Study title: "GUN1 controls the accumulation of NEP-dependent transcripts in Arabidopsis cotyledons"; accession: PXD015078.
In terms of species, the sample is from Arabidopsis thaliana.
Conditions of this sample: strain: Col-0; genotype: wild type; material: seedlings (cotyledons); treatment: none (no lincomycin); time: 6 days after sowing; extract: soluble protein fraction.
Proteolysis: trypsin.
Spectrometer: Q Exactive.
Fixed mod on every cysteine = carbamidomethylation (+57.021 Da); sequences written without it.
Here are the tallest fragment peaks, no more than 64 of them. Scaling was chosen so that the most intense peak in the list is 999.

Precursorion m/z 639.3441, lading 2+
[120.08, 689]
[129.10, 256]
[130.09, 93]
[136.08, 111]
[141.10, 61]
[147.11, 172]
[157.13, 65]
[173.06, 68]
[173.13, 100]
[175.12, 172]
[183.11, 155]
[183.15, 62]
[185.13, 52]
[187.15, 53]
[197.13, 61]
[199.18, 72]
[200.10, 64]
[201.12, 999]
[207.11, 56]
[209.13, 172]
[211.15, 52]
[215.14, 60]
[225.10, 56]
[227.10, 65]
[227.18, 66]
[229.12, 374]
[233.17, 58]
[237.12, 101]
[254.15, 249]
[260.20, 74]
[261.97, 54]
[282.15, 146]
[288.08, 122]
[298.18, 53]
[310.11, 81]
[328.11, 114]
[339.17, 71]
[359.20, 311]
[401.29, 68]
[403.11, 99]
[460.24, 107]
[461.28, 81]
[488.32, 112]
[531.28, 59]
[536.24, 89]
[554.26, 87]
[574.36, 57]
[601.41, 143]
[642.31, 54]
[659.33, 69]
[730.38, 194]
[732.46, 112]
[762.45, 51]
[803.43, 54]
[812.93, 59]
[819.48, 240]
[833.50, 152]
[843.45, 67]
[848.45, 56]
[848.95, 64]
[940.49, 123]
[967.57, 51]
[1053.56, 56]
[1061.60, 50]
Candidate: SHLHNDISNLK
Confidence in the match: good, 85%
Chemical formula: C54H88N18O18; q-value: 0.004; Residues whose order the peaks leave open: S1-H2, N5-D6, S8-N9
Ions assigned:
y1-H2O	129.10
y1-NH3	130.09
y1	147.11
b2	225.10
y2	260.20
y4	461.28
y5	574.36
y7	803.43
y8	940.49
y9	1053.56